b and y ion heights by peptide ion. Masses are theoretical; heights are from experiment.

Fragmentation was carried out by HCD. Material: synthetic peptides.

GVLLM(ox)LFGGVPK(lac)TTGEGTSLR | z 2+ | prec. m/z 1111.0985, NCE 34
157.097 | 3 = b2
175.119 | 11 = y1
270.181 | 16 = b3
288.203 | 3 = y2
383.265 | 5 = b4
476.283 | 2 = y4
530.301 | 6 = b5
533.304 | 9 = y5
643.385 | 2 = b6
719.368 | 8 = y7
820.416 | 5 = y8
921.464 | 9 = y9
1121.580 | 3 = y10
1218.632 | 100 = y11
1317.701 | 6 = y12
1374.722 | 12 = y13
1431.744 | 39 = y14
1578.812 | 28 = y15
1691.896 | 12 = y16

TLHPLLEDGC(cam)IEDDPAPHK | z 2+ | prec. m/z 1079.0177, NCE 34
284.172 | 12 = y2
352.198 | 100 = b3
381.224 | 75 = y3
549.314 | 86 = y5
562.335 | 8 = b5
664.341 | 12 = y6
675.419 | 8 = b6
779.368 | 5 = y7
804.461 | 6 = b7
919.488 | 5 = b8
1238.547 | 16 = y11
1353.574 | 11 = y12
1482.617 | 6 = y13
1595.701 | 6 = y14
1608.721 | 9 = b14
1805.837 | 21 = y16

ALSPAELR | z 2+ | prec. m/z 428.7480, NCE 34
175.119 | 29 = y1
185.128 | 51 = b2
272.160 | 7 = b3
288.203 | 48 = y2
293.171 | 69 = y5++
336.687 | 4 = y6++
417.246 | 25 = y3
488.283 | 63 = y4
585.336 | 93 = y5
672.367 | 100 = y6
785.452 | 2 = y7

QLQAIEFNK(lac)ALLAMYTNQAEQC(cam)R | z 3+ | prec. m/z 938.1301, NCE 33
175.119 | 100 = y1
242.150 | 20 = b2
370.208 | 4 = b3
554.330 | 4 = b5
572.803 | 13 = b9++
608.322 | 7 = b10++
944.484 | 7 = b8
1215.637 | 4 = b10

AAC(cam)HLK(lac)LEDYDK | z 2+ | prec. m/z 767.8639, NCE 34
147.113 | 100 = y1
262.140 | 43 = y2
425.203 | 39 = y3
540.230 | 32 = y4
782.357 | 38 = y6
982.473 | 54 = y7
1095.557 | 44 = y8

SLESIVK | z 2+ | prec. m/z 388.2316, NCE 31
147.113 | 18 = y1
201.123 | 37 = b2
246.181 | 24 = y2
288.174 | 1 = y5++
330.166 | 21 = b3
344.716 | 4 = y6++
359.265 | 4 = y3
417.198 | 1 = b4
446.297 | 24 = y4
530.282 | 1 = b5
575.340 | 100 = y5
629.350 | 1 = b6
688.424 | 8 = y6